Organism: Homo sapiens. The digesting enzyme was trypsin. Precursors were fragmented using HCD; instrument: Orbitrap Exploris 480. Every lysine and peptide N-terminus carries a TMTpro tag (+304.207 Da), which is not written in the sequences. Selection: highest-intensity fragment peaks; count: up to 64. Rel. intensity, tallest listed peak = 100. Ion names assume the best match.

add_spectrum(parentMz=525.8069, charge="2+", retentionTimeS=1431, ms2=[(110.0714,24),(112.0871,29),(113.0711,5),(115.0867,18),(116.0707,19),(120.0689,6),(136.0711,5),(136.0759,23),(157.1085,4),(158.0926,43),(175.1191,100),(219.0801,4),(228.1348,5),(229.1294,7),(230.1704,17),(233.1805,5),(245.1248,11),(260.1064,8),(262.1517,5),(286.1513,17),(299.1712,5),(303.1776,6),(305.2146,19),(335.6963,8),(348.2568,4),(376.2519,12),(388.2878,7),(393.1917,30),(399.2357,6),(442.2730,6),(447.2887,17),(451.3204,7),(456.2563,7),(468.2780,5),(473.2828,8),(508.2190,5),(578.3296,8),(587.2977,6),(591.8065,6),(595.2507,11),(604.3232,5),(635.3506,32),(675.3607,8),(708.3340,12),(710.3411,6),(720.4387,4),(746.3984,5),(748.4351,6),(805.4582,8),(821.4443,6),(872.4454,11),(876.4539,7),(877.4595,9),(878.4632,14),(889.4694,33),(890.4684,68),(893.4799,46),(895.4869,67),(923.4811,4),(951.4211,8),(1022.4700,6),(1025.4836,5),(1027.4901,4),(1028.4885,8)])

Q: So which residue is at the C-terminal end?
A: Residue: arginine (R).

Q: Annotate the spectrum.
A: immonium R-NH3 = 112.0871; y1-H2O+ = 157.1085; y1-NH3+ = 158.0926; y1+ = 175.1191; int. GLG = 228.1348; y2-NH3+ = 229.1294; int. AMG = 260.1064; y3-NH3+ = 286.1513; int. GLGA = 299.1712; y3+ = 303.1776; whole tag = 305.2146; a1+ = 348.2568; b1+ = 376.2519; y4-NH3+ = 399.2357; b2+ = 447.2887; y5-NH3+ = 456.2563; y5+ = 473.2828; b3+ = 578.3296; y6-NH3+ = 587.2977; y6+ = 604.3232; b4+ = 635.3506; y7+ = 675.3607; a5+ = 720.4387; b5+ = 748.4351; b6+ = 805.4582

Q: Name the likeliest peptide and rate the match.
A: AAMGLGAR - 0.99

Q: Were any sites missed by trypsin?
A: The peptide contains none.

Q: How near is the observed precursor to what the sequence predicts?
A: The mass error is +1.5 ppm, as the calculated m/z is 525.8061.